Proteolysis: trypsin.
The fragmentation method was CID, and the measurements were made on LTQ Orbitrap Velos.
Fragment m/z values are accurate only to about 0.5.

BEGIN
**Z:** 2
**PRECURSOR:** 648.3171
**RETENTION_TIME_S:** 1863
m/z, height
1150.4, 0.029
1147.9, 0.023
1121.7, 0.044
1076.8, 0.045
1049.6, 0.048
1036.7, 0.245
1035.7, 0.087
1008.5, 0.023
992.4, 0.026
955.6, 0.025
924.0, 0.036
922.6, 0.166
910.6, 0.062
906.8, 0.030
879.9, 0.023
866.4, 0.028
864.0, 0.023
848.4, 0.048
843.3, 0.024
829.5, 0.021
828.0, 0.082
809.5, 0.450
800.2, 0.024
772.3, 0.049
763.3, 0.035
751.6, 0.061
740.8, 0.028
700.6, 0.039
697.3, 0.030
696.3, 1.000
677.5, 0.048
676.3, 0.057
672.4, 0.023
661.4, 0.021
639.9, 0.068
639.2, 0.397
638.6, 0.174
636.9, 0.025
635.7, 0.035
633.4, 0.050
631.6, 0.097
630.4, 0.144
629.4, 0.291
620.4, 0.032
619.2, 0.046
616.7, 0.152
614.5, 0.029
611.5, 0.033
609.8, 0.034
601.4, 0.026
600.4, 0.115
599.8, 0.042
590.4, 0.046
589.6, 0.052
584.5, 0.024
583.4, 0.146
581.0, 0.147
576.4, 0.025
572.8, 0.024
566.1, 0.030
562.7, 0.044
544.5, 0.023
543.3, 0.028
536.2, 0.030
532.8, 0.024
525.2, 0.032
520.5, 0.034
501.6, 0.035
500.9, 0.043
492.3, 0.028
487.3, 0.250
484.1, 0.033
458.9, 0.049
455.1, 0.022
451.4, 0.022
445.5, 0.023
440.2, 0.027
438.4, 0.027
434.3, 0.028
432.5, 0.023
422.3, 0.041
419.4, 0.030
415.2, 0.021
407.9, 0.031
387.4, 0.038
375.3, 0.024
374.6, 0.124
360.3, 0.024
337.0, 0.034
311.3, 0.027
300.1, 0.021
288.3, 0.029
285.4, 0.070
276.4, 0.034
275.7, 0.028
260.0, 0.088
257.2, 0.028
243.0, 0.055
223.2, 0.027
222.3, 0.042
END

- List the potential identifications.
  VC[Carbamidomethyl]NLIGM[Oxidation]M[Oxidation]GLR
How sure: 0.99

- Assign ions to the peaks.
  260.0 b2 | 288.3 y2 | 487.3 b4 | 492.3 y4 | 583.4 b5-NH3 | 584.5 b5-NH3 isotope | 600.4 b5 | 601.4 b5 isotope | 629.4 a6 | 696.3 y6 | 697.3 y6 isotope | 809.5 y7 | 922.6 y8 | 1008.5 b9 | 1036.7 y9 | 1121.7 b10

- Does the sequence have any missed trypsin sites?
  The peptide contains none.

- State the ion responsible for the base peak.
  m/z 696.3 represents y6, namely the last 6 residues (GMMGLR), charge 1+.

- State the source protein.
  Peptidase S53 domain-containing protein (BN1723_007739, A0A0G4NMT9), residues 415 to 425; number of other genes with the same peptide: 4.

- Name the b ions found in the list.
  b2, b4, b5, b9 and b10.